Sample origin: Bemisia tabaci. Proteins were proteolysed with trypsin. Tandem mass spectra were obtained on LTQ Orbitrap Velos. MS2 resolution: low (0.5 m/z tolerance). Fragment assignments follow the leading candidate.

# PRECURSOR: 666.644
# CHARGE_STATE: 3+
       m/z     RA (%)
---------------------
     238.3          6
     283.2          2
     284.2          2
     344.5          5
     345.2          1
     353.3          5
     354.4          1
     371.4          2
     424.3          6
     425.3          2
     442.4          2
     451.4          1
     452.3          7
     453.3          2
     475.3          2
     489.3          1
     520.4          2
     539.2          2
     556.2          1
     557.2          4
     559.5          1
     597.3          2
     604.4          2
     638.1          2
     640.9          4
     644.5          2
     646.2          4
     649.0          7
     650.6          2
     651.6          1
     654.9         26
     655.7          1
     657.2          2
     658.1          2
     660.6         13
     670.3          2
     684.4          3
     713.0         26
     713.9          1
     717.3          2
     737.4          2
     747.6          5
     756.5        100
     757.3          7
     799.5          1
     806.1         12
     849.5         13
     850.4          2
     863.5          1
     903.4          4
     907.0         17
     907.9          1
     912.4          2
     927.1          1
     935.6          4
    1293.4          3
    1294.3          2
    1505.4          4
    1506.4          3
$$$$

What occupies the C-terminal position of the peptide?
It is arginine (R).

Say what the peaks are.
| m/z | ion |
|---|---|
| 238.3 | y(4)(2+) |
| 557.2 | b(6)-NH3 |
| 640.9 | y(11)(2+) |
| 660.6 | precursor-H2O(3+) |
| 670.3 | y(6)-NH3 |
| 684.4 | y(12)(2+) |
| 713.0 | y(13)(2+) |
| 756.5 | y(14)(2+) |
| 806.1 | y(15)(2+) |
| 849.5 | y(16)(2+) |
| 903.4 | b(18)-H2O(2+) |
| 907.0 | y(17)(2+) |
| 912.4 | b(18)(2+) |
| 935.6 | y(18)(2+) |

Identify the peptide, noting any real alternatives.
1) QGDSVSGSYSLTEPDGSRR: 0.99

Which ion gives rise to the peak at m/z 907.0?
m/z 907.0, ion y(17)(2+), the last 17 residues (DSVSGSYSLTEPDGSRR), charge 2+.

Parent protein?
Cuticle protein (BEMITA_LOCUS4200, A0A9P0C7I8), residues 125 to 143.

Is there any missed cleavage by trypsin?
Number missed: 1, directly after R18.

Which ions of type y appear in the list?
y4, y11, y12, y13, y14, y15, y16, y17 and y18.